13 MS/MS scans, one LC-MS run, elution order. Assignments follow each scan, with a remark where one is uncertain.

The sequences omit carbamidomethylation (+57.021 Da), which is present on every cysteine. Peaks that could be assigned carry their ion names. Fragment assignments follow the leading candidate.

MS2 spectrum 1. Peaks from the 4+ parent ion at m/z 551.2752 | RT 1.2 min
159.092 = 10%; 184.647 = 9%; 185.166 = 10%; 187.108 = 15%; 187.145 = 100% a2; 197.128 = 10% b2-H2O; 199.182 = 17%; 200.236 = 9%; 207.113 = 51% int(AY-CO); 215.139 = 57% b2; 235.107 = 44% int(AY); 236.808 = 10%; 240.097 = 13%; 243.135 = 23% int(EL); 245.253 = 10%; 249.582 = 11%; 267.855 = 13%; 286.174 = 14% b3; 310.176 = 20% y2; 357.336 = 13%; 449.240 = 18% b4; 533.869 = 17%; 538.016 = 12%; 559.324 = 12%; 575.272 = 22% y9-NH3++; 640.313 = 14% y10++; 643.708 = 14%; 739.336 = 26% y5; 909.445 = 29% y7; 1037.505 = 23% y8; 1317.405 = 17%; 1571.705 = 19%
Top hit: TLAYMTELIEQGIHEYYK, probability 45%; alternatively TLAYMTEIIEQGIHEYYK, probability 45%
These differ only by I and L, which have the same mass.

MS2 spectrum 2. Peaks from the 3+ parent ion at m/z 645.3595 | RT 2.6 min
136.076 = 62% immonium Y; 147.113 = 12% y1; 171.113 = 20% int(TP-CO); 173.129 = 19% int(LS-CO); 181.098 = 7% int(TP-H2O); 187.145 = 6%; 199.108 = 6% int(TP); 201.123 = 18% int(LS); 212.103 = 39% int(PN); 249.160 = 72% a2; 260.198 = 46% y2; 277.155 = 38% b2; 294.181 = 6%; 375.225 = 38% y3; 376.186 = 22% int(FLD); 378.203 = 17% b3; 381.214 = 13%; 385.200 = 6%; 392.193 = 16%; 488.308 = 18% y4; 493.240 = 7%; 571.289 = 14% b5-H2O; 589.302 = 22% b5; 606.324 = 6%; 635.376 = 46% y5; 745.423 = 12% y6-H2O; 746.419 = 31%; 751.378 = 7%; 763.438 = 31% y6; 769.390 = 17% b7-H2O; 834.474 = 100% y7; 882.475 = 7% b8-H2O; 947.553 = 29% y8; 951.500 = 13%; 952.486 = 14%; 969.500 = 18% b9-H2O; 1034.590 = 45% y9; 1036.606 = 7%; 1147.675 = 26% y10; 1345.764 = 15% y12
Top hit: LYTPNPTLSLAQFLDLK, probability 99%

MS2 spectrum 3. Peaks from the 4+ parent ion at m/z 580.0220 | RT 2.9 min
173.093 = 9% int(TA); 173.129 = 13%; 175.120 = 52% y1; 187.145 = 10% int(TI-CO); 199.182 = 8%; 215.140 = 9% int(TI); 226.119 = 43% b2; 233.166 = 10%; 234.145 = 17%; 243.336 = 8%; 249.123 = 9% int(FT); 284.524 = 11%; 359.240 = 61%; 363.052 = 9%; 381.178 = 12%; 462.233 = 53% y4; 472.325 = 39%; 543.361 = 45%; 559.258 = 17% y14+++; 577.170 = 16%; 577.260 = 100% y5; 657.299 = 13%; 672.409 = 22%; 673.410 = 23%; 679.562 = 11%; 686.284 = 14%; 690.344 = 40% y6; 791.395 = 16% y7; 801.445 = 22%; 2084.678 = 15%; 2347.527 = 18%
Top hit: PQIQSSHSNHFDFTIDTADR picked at isotope +1, probability 90%

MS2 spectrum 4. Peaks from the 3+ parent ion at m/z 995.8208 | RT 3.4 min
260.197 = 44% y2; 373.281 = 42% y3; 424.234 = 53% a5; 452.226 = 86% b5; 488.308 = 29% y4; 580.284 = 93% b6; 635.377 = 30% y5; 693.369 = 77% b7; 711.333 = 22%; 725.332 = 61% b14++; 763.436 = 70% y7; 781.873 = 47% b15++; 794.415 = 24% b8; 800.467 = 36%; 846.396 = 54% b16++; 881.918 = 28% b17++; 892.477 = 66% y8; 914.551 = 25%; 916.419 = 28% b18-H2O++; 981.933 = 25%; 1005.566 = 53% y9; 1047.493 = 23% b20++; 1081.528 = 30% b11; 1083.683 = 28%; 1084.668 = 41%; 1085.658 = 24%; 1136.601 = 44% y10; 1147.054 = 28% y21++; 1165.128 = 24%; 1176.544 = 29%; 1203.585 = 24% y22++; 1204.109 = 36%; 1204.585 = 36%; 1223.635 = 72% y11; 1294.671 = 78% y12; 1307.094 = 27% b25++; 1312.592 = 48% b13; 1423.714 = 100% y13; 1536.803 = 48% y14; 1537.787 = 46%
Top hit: GVSAHQITTGEACHLEASMIEGAFDLLK, probability 99%

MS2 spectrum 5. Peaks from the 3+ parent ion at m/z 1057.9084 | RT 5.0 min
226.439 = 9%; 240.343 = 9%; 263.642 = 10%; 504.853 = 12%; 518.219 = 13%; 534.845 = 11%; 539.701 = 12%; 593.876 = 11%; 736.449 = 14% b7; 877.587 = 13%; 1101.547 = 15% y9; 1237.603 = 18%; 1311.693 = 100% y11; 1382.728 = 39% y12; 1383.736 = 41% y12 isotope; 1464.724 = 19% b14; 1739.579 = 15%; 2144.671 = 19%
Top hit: NIPQALVDQLEEGGILVAPIQENNEQVIK, probability 60%

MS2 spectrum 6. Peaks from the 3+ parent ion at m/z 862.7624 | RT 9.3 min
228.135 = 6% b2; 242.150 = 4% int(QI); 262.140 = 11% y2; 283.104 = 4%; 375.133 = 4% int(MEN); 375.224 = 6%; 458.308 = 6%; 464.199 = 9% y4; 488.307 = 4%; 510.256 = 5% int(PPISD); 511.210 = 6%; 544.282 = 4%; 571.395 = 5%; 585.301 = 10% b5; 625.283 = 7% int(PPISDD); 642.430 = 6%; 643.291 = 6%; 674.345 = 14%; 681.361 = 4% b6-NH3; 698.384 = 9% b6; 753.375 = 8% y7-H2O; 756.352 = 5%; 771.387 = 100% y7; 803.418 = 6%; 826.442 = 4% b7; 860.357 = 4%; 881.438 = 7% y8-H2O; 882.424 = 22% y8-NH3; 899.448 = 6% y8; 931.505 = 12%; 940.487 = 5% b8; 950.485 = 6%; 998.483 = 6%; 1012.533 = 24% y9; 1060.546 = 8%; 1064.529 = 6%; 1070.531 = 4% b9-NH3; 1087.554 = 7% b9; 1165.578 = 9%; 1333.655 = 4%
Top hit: INTQQIQNFMENIIQPPISDDK, probability 90%

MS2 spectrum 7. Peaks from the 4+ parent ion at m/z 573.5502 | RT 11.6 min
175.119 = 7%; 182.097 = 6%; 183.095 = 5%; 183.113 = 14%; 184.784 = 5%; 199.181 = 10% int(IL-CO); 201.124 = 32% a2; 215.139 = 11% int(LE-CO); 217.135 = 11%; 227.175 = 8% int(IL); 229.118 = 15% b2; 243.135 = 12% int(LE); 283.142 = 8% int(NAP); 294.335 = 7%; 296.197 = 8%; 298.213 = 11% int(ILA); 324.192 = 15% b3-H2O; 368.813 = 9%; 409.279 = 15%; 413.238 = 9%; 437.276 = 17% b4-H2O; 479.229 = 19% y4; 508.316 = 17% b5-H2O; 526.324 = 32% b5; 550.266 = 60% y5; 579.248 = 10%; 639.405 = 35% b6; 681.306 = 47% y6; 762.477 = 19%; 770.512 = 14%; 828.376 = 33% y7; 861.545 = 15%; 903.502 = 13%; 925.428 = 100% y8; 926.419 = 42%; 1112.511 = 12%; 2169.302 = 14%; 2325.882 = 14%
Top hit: EVILALLEATQNAPFMATCAK, probability 90%

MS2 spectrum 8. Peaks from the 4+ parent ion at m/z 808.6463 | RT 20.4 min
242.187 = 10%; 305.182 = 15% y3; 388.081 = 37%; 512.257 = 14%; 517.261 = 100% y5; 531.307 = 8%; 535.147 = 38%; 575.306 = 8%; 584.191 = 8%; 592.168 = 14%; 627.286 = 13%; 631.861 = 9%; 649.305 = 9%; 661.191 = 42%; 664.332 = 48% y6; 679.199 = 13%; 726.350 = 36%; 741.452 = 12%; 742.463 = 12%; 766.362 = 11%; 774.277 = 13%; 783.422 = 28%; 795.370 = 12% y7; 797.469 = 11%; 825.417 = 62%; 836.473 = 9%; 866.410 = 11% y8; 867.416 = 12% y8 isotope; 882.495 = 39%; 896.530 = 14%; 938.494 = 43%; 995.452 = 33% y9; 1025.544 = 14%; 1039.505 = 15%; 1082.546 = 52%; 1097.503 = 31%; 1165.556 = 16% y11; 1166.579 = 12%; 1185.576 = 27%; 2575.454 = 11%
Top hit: TLLKPNDVM[+15.9949]DGVASMIHEVGIEAMFPDGTK, probability 30%; alternatively TLLKPNDVMDGVASM[+15.9949]IHEVGIEAMFPDGTK, probability 30%
The doubt is over which residue is modified.

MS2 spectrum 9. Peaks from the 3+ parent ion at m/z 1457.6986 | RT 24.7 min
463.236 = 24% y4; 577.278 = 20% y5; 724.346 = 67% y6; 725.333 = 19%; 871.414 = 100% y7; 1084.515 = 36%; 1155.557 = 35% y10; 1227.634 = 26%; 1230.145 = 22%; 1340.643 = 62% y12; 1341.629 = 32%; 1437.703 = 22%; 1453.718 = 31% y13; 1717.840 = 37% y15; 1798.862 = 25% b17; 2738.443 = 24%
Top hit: VLSTIGSQTNYGTNTNFPNM[+15.9949]QQQLTYLNAANVFFNAMNK, probability 90%

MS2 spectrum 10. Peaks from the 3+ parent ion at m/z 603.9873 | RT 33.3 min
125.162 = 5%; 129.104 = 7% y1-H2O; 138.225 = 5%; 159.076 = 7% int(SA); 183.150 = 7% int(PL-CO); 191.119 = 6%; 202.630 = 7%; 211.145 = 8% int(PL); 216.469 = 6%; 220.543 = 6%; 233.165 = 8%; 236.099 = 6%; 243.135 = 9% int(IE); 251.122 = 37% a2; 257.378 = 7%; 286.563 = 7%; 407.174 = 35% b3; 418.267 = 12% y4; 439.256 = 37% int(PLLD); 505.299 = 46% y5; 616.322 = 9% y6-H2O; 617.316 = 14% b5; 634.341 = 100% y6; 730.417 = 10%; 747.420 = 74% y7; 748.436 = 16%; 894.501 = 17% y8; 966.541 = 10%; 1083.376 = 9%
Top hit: MFQPLLDAFIESASIK, probability 90%

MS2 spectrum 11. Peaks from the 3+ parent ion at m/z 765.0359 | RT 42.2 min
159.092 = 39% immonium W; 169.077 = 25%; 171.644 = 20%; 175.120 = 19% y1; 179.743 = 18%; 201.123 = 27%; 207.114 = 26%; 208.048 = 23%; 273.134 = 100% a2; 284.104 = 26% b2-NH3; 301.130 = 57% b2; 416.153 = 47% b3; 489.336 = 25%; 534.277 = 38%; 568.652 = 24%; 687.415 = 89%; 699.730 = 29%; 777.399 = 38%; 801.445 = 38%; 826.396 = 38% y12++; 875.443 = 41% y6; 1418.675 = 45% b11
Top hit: NWDILAYYNHQNIFYYR, probability 90%

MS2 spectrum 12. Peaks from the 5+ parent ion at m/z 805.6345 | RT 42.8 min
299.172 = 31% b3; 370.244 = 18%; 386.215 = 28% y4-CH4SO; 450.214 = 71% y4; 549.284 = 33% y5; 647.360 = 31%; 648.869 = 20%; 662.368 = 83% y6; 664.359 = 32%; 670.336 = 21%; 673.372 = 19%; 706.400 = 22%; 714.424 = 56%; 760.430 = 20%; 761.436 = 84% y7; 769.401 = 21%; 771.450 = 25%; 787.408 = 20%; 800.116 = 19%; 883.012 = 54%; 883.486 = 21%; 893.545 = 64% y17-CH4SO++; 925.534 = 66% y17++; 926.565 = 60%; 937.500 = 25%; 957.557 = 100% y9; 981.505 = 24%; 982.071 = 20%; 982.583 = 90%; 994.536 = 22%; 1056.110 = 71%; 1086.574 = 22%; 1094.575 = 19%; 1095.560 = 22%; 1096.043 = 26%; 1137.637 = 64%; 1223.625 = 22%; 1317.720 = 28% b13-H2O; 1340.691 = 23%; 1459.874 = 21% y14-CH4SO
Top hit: IQGVVITHGTDTLEESAYFLNLVLHSTKPVVLVGAM[+15.9949]R, probability 60%

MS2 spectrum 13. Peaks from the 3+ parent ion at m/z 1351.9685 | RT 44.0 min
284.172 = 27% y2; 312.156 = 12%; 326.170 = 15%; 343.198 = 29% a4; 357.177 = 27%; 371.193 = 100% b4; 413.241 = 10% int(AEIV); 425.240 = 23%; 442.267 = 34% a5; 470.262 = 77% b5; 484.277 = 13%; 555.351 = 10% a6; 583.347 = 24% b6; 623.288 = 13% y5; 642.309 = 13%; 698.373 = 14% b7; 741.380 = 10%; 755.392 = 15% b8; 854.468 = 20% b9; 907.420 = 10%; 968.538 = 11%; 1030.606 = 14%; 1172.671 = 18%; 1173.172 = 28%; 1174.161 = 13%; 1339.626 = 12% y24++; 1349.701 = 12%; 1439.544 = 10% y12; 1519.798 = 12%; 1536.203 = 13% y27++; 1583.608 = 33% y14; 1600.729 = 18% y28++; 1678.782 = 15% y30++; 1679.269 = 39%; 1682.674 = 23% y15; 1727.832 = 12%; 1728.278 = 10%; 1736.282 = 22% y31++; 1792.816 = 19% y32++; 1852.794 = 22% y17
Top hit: GAEIVLDGVEYMVLELEDILGIVGSGSCCHTNSHDHK, probability 90%

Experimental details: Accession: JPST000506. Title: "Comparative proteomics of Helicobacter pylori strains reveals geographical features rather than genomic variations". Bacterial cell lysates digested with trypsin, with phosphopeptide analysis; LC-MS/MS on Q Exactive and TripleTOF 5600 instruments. Proteolysis was carried out with trypsin.